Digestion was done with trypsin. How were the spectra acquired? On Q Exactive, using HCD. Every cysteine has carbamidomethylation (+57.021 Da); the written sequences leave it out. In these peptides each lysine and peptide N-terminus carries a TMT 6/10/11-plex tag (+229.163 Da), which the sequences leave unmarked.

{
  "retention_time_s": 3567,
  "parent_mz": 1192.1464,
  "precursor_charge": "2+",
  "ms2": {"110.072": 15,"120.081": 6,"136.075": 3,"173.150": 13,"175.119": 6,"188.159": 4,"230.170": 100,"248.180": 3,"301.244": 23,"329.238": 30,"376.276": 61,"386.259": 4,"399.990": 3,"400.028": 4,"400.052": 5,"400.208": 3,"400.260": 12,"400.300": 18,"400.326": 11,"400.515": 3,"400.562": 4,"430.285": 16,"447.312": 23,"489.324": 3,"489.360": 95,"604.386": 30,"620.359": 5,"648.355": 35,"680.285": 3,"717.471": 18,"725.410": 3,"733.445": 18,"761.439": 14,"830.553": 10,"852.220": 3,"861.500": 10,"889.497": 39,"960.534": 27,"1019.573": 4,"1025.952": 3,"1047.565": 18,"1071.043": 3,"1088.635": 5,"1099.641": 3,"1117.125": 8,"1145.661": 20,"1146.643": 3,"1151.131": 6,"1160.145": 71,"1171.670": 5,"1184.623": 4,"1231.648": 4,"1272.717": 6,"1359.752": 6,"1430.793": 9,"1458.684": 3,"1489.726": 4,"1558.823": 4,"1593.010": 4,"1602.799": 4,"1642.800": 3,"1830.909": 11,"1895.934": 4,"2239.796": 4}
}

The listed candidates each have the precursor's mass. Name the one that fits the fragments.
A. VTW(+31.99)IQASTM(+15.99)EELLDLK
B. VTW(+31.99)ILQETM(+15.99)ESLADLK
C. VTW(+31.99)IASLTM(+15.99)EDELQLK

Selected: A, VTW(+31.99)IQASTM(+15.99)EELLDLK. Matched b and y ions: 13 for A, 7 for B and 6 for C.

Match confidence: 90%
Peak assignments: 376.28: y1, 489.36: y2, 604.39: y3, 717.47: y4, 830.55: y5, 1088.64: y7, 329.24: b1, 430.29: b2, 648.36: b3, 761.44: b4, 889.50: b5, 960.53: b6, 1047.57: b7, 1171.67: y8-CH4SO, 1272.72: y9-CH4SO, 1359.75: y10-CH4SO, 1430.79: y11-CH4SO, 1231.65: b9-CH4SO, 1489.73: b11-CH4SO, 301.24: a1, 620.36: a3, 733.45: a4, 861.50: a5, 1019.57: a7, 1160.15: precursor-CH4SO(2+), 230.17: tag ion